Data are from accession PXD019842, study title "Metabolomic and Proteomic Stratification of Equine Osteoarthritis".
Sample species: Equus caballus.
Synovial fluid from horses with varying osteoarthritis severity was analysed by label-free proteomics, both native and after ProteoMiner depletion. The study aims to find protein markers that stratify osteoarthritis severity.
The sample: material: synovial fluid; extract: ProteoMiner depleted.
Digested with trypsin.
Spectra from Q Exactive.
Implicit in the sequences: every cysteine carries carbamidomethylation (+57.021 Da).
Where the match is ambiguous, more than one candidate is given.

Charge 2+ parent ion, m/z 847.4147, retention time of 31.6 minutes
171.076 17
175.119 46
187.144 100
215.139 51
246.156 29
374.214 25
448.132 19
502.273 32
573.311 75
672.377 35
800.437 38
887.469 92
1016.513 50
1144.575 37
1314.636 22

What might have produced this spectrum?
TLTSM(+15.99)QESQVAQQAR
Certainty: very strong

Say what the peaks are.
175.119 y1
187.144 a2
215.139 b2
246.156 y2
374.214 y3
502.273 y4
573.311 y5
672.377 y6
800.437 y7
887.469 y8
1016.513 y9
1144.575 y10
1314.636 y12-CH4SO

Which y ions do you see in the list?
y1, y2, y3, y4, y5, y6, y7, y8, y9 and y10.